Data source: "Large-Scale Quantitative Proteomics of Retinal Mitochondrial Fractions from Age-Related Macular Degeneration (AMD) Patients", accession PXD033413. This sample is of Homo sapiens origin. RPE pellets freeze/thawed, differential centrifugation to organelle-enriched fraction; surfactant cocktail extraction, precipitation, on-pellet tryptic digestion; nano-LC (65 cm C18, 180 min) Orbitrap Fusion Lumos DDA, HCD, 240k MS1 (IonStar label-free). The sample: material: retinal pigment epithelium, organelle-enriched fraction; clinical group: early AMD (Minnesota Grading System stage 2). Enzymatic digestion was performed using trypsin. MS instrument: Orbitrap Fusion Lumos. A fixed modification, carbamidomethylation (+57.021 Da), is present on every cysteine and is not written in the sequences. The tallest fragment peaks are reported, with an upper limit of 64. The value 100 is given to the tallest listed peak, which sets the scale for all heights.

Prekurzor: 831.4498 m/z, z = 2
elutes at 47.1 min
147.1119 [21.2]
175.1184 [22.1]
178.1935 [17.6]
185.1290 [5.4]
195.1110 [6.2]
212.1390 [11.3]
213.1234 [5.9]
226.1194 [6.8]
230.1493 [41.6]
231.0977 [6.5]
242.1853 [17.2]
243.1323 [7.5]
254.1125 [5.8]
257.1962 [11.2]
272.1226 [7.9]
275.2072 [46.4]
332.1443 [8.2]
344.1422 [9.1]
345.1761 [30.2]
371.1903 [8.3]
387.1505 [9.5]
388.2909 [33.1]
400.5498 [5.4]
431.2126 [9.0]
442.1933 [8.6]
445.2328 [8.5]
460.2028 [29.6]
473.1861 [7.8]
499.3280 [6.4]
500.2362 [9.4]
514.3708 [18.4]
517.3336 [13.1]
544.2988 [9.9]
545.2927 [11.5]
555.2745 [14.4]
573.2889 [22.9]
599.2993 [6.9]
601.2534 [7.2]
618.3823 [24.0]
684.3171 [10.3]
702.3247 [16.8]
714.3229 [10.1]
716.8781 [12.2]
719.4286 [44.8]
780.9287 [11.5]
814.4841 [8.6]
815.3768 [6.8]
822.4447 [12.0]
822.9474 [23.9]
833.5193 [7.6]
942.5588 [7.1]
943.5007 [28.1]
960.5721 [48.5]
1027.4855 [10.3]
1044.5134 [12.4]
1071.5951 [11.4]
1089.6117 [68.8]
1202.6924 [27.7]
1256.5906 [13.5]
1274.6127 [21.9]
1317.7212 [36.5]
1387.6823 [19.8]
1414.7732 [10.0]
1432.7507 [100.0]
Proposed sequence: TKDDLEQLTTEIKK
Reliability: 99%
Modified residues: none; Elemental formula: C71H124N18O27; Precursor mass error: -2.0 ppm; Bond coverage: 12 of 13; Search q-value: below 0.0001; Source protein: Syntaxin-3 (STX3, Q13277); Protein positions: 73-86; Taxon: Homo sapiens; Stretches of unproven order: Q7-L8
Assignments:
147.1119 [21.2] [y(1)]
175.1184 [22.1] [?]
178.1935 [17.6] [?]
185.1290 [5.4] [?]
195.1110 [6.2] [?]
212.1390 [11.3] [b(2)-18]
213.1234 [5.9] [b(2)-17]
226.1194 [6.8] [?]
230.1493 [41.6] [b(2)]
231.0977 [6.5] [int(TE)]
242.1853 [17.2] [int(IK)]
243.1323 [7.5] [int(LE)]
254.1125 [5.8] [?]
257.1962 [11.2] [y(2)-18]
272.1226 [7.9] [?]
275.2072 [46.4] [y(2)]
332.1443 [8.2] [int(TTE)]
344.1422 [9.1] [int(DDL)]
345.1761 [30.2] [b(3)]
371.1903 [8.3] [int(LEQ)]
387.1505 [9.5] [?]
388.2909 [33.1] [y(3)]
400.5498 [5.4] [?]
431.2126 [9.0] [?]
442.1933 [8.6] [b(4)-18]
445.2328 [8.5] [?]
460.2028 [29.6] [b(4)]
473.1861 [7.8] [int(DDLE)]
499.3280 [6.4] [y(4)-18]
500.2362 [9.4] [?]
514.3708 [18.4] [?]
517.3336 [13.1] [y(4)]
544.2988 [9.9] [?]
545.2927 [11.5] [a(5)]
555.2745 [14.4] [b(5)-18]
573.2889 [22.9] [b(5)]
599.2993 [6.9] [?]
601.2534 [7.2] [?]
618.3823 [24.0] [y(5)]
684.3171 [10.3] [b(6)-18]
702.3247 [16.8] [b(6)]
714.3229 [10.1] [?]
716.8781 [12.2] [y(12)^2+]
719.4286 [44.8] [y(6)]
780.9287 [11.5] [y(13)^2+]
814.4841 [8.6] [?]
815.3768 [6.8] [?]
822.4447 [12.0] [parent-18^2+]
822.9474 [23.9] [?]
833.5193 [7.6] [?]
942.5588 [7.1] [y(8)-18]
943.5007 [28.1] [?]
960.5721 [48.5] [y(8)]
1027.4855 [10.3] [b(9)-17]
1044.5134 [12.4] [b(9)]
1071.5951 [11.4] [y(9)-18]
1089.6117 [68.8] [y(9)]
1202.6924 [27.7] [y(10)]
1256.5906 [13.5] [b(11)-18]
1274.6127 [21.9] [b(11)]
1317.7212 [36.5] [y(11)]
1387.6823 [19.8] [b(12)]
1414.7732 [10.0] [?]
1432.7507 [100.0] [y(12)]